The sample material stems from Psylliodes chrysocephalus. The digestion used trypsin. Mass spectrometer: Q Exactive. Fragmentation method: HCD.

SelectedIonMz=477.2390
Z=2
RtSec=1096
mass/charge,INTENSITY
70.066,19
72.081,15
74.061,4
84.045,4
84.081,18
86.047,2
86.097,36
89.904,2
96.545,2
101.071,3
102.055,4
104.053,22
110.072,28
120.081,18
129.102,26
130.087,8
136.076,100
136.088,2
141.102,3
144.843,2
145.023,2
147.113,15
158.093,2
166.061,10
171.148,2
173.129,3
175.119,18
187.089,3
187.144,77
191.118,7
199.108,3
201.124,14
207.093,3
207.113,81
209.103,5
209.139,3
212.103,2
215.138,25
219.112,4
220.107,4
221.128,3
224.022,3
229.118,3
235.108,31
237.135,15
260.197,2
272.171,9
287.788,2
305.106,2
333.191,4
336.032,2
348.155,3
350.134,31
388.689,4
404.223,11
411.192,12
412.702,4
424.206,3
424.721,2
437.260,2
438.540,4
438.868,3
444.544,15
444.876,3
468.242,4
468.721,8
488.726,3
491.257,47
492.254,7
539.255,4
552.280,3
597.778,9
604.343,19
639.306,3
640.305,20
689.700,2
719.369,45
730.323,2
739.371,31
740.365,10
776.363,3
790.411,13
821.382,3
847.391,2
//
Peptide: YADLSAASR (firm)
Elemental formula: C40H64N12O15
Theoretical neutral mass: 952.4614 Da
Precursor error: +2.1 ppm
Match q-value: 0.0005
Protein's organism: Psylliodes chrysocephalus
Observed mass: 952.463 Da
Cleavage: one end was not made by the enzyme
Order taken from the database: A7-S8
Explained peaks: 86.097 [immonium L/I], 136.076 [immonium Y], 158.093 [y1-NH3], 173.129 [int(LS-CO)], 175.119 [y1], 201.124 [int(LS)], 207.113 [a2], 229.118 [int(DL)], 235.108 [b2], 333.191 [y3], 350.134 [b3], 404.223 [y4], 468.721 [parent-NH3²⁺], 491.257 [y5], 604.343 [y6], 719.369 [y7], 790.411 [y8]